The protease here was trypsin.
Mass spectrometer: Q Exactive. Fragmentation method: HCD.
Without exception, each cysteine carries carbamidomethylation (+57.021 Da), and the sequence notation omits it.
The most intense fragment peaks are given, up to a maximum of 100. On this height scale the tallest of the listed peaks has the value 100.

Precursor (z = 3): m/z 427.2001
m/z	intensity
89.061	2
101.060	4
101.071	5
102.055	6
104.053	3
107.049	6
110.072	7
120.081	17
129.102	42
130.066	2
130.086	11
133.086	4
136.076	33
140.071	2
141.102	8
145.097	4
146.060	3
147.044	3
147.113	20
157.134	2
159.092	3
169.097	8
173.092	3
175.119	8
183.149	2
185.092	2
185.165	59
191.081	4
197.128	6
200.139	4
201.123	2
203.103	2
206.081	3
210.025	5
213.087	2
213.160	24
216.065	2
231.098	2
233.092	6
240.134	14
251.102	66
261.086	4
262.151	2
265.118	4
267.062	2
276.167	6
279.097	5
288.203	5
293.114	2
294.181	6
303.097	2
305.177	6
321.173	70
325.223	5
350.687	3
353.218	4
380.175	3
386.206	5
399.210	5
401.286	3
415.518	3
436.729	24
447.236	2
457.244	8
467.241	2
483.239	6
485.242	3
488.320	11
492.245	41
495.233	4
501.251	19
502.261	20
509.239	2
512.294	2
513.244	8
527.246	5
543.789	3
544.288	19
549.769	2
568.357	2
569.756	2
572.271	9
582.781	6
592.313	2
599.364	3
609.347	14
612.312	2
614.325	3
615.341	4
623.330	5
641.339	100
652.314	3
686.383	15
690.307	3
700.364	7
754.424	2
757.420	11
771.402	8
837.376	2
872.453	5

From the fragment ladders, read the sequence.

Neutral precursor mass: 1278.578 Da, from m/z 427.2001 at charge 3+.

Stepping through the y ions from the C-terminus, beginning from water plus a proton (19.018):
y1 147.113: +128.095 = K
y2 294.181: +147.068 = F
y3 457.244: +163.063 = Y
y4 572.271: +115.027 = perhaps D
y5 700.364: +128.093 = K
y6 771.402: +71.038 = A
y7 872.453: +101.051 = T
MH+ exceeds the last y ion by 407.13, corresponding to unidentified residues

These steps get as far as <gap 407.13>TAK<gap 115.027>YFK, leaving the gaps open.

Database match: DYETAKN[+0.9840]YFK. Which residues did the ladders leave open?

407.13 Da is DYE, whose residues add up to 407.133.
115.027 Da is N[+0.9840], whose residues add up to 115.027.
Whole peptide: calculated 1278.577 Da, measured 1278.578.

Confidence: 99%
Peak identities: [(147.113, "y1+"), (294.181, "y2+"), (457.244, "y3+"), (572.271, "y4+"), (700.364, "y5+"), (350.687, "y5++"), (771.402, "y6+"), (386.206, "y6++"), (872.453, "y7+"), (436.729, "y7++"), (501.251, "y8++"), (582.781, "y9++"), (279.097, "b2+"), (129.102, "y1-H2O+"), (130.086, "y1-NH3+"), (492.245, "y8-H2O++"), (261.086, "b2-H2O+"), (690.307, "b6-H2O+"), (251.102, "a2+"), (102.055, "Imm-E"), (120.081, "Imm-F"), (136.076, "Imm-Y")]